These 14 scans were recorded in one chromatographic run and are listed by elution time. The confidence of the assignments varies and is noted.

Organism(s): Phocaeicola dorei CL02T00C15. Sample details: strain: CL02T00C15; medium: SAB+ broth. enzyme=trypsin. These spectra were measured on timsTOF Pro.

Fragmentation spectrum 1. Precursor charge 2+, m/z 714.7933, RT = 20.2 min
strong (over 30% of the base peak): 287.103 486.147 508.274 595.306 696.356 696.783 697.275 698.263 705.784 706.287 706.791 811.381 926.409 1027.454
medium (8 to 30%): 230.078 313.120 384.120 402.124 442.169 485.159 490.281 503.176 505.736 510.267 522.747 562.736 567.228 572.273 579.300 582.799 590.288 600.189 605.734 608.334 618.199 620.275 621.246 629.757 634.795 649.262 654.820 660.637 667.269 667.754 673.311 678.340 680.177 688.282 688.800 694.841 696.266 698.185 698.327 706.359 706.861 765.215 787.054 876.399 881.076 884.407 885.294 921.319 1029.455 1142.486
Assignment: DGNDTDDTSPTYK
Posterior probability: 0.99
Elemental formula: C57H85N15O28
Bond coverage: 7 of 12
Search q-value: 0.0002
Stretches of unproven order: D1-N3, P10-K13
Ion assignments: 230.078: int(ND), 384.120: b4-H2O, 402.124: b4, 485.159: b5-H2O, 486.147: b5-NH3, 503.176: b5, 508.274: y4, 562.736: y10-H2O++, 595.306: y5, 600.189: b6-H2O, 618.199: b6, 678.340: y6-H2O, 696.356: y6, 705.784: precursor-H2O++, 706.287: precursor-H2O++ isotope, 706.791: precursor-H2O++ 2nd isotope, 811.381: y7, 926.409: y8, 1027.454: y9, 1142.486: y10

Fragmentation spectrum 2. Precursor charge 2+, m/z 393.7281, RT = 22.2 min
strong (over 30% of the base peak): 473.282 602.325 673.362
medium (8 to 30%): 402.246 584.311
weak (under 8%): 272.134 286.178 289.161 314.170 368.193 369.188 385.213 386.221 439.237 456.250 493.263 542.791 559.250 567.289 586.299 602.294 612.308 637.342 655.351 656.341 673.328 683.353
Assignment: LAEAINR
Posterior probability: 0.99
Elemental formula: C33H59N11O11
Bond coverage: 5 of 6
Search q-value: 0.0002
Stretches of unproven order: N6-R7
Ion assignments: 272.134: y2-NH3, 286.178: a3, 289.161: y2, 314.170: b3, 385.213: b4, 402.246: y3, 456.250: y4-NH3, 473.282: y4, 584.311: y5-H2O, 602.325: y5, 655.351: y6-H2O, 656.341: y6-NH3, 673.362: y6

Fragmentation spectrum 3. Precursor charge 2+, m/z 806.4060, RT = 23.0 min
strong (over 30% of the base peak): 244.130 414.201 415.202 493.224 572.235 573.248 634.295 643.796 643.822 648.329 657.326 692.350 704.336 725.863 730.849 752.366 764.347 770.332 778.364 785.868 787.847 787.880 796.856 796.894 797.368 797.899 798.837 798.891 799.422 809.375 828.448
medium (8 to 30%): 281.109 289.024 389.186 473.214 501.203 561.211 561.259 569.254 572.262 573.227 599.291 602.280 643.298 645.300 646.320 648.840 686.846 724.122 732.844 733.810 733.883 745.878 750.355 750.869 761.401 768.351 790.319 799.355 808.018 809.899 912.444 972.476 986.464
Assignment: LDAGNAGNAKPEEVAR
Posterior probability: 0.90
Elemental formula: C66H110N22O25
Bond coverage: 4 of 15
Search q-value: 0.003
Stretches of unproven order: L1-D2, A3-A9, P11-E13, V14-R16
Ion assignments: 561.259: b12-NH3++, 634.295: b13++, 648.329: y13-NH3++, 692.350: y14++, 797.899: precursor-NH3++, 828.448: y7, 912.444: b10

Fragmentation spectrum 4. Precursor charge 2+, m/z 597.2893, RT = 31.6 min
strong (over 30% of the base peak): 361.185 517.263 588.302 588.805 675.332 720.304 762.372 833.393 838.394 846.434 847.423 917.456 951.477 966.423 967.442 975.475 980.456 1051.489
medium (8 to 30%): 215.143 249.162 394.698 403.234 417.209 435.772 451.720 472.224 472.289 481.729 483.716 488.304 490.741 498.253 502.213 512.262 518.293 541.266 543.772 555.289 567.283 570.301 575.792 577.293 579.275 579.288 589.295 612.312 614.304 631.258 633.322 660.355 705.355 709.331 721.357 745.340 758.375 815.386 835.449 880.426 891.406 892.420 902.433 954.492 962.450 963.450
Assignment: AAAFLKEDEEA
Posterior probability: 0.99
Elemental formula: C52H80N12O20
Bond coverage: 6 of 10
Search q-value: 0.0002
From protein: Small ribosomal subunit protein uS2 (rpsB, A0A5C6KY03)
Organism: Phocaeicola dorei
Stretches of unproven order: K6-D8, E10-A11
Ion assignments: 361.185: b4, 403.234: int(AAFL), 481.729: y8-H2O++, 502.213: int(KEDE), 518.293: int(FLKE), 720.304: y6, 815.386: y7-H2O, 833.393: y7, 846.434: b8, 962.450: y8-H2O, 975.475: b9, 980.456: y8, 1051.489: y9
Probable co-eluting peptide: IIGM[+15.9949]GGALDSSR, 2+, precursor 596.80. Ions: 577.293: y5, 705.355: y7, 762.372: y8, 966.423: y10

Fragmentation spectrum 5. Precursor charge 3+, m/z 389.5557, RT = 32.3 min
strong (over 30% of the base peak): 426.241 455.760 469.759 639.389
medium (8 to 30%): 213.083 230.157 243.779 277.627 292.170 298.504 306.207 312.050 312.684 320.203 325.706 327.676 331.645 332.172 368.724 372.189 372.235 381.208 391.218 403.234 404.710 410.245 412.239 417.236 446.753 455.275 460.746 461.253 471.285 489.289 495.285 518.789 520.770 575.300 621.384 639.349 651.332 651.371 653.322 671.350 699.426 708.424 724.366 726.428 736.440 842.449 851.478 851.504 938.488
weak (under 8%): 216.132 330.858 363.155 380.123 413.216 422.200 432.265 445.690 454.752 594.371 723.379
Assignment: IDTTPLITHR
Posterior probability: 0.60
Ion assignments: 320.203: y5++, 368.724: y6++, 410.245: y7-H2O++, 461.253: y8-NH3++, 621.384: y5-H2O, 639.389: y5, 736.440: y6

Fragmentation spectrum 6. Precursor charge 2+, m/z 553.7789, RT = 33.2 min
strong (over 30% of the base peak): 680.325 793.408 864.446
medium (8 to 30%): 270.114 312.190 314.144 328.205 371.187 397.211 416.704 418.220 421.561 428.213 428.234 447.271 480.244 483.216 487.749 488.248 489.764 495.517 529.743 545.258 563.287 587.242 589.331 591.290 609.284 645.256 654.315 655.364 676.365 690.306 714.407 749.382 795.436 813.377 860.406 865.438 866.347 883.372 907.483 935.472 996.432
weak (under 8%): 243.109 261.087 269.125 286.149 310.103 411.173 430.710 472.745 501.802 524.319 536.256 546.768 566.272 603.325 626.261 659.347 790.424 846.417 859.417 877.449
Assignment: GNAAIAEEFGK
Posterior probability: 0.99
Elemental formula: C48H75N13O17
Bond coverage: 6 of 10
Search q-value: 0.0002
Stretches of unproven order: G1-N2, E8-K11
Ion assignments: 243.109: b3, 286.149: a4, 314.144: b4, 397.211: y7++, 480.244: y4, 545.258: precursor-NH3++, 609.284: y5, 680.325: y6, 793.408: y7, 864.446: y8, 935.472: y9

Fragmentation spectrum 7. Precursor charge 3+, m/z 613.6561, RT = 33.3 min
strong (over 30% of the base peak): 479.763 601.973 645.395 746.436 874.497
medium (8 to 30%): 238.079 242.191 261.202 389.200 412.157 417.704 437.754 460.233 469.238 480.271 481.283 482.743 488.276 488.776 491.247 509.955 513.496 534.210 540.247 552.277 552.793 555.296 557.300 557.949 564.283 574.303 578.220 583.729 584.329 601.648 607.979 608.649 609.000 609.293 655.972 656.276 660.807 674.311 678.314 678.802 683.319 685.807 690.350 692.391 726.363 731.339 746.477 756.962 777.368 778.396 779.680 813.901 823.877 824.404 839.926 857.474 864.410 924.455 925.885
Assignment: LKDGEFSSTQTGNITIK
Posterior probability: 0.90
Elemental formula: C79H131N21O29
Bond coverage: 7 of 16
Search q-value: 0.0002
Stretches of unproven order: L1-F6, G12-N13, I14-K17
Ion assignments: 389.200: b7++, 437.754: y8++, 479.763: y9-NH3++, 488.276: y9++, 607.979: precursor-NH3+++, 645.395: y6, 674.311: b13-H2O++, 683.319: b13++, 690.350: b6, 731.339: b14-NH3++, 746.436: y7, 777.368: b7, 857.474: y8-NH3, 864.410: b8, 874.497: y8

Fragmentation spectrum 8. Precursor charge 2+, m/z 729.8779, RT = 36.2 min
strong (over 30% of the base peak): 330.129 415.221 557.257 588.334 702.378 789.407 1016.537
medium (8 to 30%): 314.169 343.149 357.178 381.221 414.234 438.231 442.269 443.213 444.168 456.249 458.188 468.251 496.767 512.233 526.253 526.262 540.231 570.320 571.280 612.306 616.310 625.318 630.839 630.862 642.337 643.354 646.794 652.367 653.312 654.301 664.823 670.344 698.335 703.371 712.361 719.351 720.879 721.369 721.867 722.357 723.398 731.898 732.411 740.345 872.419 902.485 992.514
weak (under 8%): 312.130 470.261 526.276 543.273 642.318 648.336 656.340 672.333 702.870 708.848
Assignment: VDDINLSNPGSSIK
Posterior probability: 0.90
Elemental formula: C61H103N17O24
Bond coverage: 6 of 13
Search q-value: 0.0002
Stretches of unproven order: V1-D3, P9-K14
Ion assignments: 330.129: b3, 415.221: a4, 443.213: b4, 458.188: int(DDIN), 540.231: b5-NH3, 557.257: b5, 570.320: y6-H2O, 588.334: y6, 653.312: b6-NH3, 670.344: b6, 702.378: y7, 740.345: b7-NH3, 789.407: y8, 902.485: y9, 1016.537: y10

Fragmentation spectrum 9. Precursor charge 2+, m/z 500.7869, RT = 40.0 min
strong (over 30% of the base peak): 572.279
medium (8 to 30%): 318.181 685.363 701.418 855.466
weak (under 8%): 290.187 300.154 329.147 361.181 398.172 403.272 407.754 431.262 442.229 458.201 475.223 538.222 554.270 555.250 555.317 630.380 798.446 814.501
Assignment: DAIAQEILK
Posterior probability: 0.90
Elemental formula: C44H77N11O15
Bond coverage: 3 of 8
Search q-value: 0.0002
Stretches of unproven order: D1-A2, Q5-K9
Ion assignments: 300.154: b3, 407.754: y7++, 630.380: y5, 701.418: y6, 814.501: y7
Probable co-eluting peptide: FGLIPNADR, 2+, precursor 501.77. Ions: 318.181: b3, 361.181: y3, 431.262: b4, 475.223: y4, 572.279: y5, 685.363: y6, 798.446: y7, 855.466: y8

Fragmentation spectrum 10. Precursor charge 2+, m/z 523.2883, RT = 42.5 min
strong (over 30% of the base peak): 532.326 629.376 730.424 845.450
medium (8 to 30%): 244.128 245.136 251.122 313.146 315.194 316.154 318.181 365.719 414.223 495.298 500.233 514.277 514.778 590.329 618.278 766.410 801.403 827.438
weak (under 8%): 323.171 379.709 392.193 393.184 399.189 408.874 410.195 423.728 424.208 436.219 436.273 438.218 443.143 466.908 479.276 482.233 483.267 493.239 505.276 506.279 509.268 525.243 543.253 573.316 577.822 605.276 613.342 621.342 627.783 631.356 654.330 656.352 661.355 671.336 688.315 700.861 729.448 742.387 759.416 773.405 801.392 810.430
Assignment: SIDTPPFIR
Posterior probability: 0.99
Elemental formula: C48H76N12O14
Bond coverage: 4 of 8
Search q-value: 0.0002
From protein: Lipoprotein (E1J06_13170, A0AAX2R576)
Organism: Phocaeicola dorei
Stretches of unproven order: S1-I2, P6-R9
Ion assignments: 315.194: y5++, 316.154: b3, 365.719: y6++, 399.189: b4-H2O, 414.223: y7-H2O++, 514.277: precursor-H2O++, 514.778: precursor-NH3++, 532.326: y4, 629.376: y5, 730.424: y6, 827.438: y7-H2O, 845.450: y7

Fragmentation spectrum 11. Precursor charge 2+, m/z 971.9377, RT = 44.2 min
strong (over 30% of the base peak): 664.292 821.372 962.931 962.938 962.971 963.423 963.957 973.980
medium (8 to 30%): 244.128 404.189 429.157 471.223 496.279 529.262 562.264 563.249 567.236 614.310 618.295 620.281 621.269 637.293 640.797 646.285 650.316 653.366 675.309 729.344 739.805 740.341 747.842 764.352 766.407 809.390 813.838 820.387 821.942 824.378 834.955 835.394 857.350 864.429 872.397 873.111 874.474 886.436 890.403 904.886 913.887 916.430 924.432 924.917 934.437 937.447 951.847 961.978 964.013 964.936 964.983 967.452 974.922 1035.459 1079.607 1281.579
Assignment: SDVFGGTPFGGEATQGMER
Posterior probability: 0.90
Elemental formula: C82H123N23O30S
Bond coverage: 6 of 18
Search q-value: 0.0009
From protein: SusD family outer membrane lipoprotein NanU (nanU, A0A6L3IRP0)
Organism: Phocaeicola dorei
Stretches of unproven order: S1-V3, P8-F9, G10-T14, Q15-R19
Ion assignments: 563.249: b6, 620.281: y5, 646.285: b7-H2O, 664.292: b7, 747.842: y15++, 821.372: y16++, 890.403: b9-H2O, 962.931: precursor-H2O++, 963.423: precursor-NH3++, 1035.459: y10

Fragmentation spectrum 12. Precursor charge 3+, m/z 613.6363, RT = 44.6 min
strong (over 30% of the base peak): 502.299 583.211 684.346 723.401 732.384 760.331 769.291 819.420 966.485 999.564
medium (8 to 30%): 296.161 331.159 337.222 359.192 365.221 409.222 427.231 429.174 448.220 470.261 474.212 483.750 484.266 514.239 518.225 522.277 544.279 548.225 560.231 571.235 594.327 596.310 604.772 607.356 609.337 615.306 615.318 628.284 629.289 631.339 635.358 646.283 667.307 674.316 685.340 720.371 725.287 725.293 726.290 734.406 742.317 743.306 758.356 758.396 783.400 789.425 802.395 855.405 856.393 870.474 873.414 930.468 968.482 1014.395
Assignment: LNQADSMIFSTENQLK
Posterior probability: 0.99
Elemental formula: C78H127N21O28S
Bond coverage: 8 of 15
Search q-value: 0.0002
From protein: Chaperone protein DnaK (dnaK, A0A076IPJ1)
Organism: Phocaeicola dorei
Stretches of unproven order: L1-A4, D5-S6, N13-K16
Ion assignments: 409.222: b4-H2O, 427.231: b4, 429.174: int(NQAD), 483.750: y8++, 502.299: y4, 629.289: b6, 631.339: y5, 732.384: y6, 742.317: b7-H2O, 743.306: b7-NH3, 760.331: b7, 802.395: y7-NH3, 819.420: y7, 855.405: b8-H2O, 856.393: b8-NH3, 873.414: b8, 966.485: y8

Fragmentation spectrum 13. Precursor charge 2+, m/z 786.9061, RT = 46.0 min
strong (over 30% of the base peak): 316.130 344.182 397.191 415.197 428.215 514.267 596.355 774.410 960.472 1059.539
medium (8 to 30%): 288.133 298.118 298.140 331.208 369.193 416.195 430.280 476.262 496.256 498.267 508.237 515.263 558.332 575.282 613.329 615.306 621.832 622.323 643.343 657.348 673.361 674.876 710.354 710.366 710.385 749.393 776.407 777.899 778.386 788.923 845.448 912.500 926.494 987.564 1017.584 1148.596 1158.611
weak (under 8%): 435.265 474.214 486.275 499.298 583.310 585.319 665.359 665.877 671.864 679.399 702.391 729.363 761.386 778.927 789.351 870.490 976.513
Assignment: EWVVVDATDQVVGR
Posterior probability: 0.99
Elemental formula: C69H109N19O23
Bond coverage: 10 of 13
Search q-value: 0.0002
From protein: Large ribosomal subunit protein uL13 (rplM, A0A076IWD9)
Organism: Phocaeicola dorei
Stretches of unproven order: E1-W2, V12-R14
Ion assignments: 288.133: a2, 298.118: b2-H2O, 316.130: b2, 331.208: y3, 397.191: b3-H2O, 415.197: b3, 430.280: y4, 496.256: b4-H2O, 514.267: b4, 558.332: y5, 613.329: b5, 673.361: y6, 710.354: b6-H2O, 774.410: y7, 777.899: precursor-H2O++, 778.386: precursor-NH3++, 845.448: y8, 960.472: y9, 1059.539: y10, 1158.611: y11

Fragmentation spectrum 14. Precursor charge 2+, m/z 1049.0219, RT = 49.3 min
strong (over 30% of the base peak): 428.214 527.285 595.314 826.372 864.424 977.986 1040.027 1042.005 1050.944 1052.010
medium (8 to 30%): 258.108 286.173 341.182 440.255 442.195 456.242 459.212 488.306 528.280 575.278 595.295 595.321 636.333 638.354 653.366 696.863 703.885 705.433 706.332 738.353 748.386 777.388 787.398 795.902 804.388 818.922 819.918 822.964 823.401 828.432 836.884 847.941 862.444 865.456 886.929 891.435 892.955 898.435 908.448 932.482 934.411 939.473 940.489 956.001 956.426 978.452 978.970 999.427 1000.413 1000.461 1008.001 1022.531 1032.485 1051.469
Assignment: AATQSPDQVLFLSGM[+15.9949]FPSGK
Posterior probability: 0.90
Elemental formula: C93H145N23O30S
Bond coverage: 5 of 19
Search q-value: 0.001
Stretches of unproven order: T3-S5, P6-V9, L10-F11, S13-K20
Ion assignments: 442.195: b5-NH3, 459.212: b5, 819.918: y15++, 826.372: y8, 898.435: b9, 939.473: y9, 977.986: y18++, 1022.531: y10-CH4SO, 1040.027: precursor-H2O++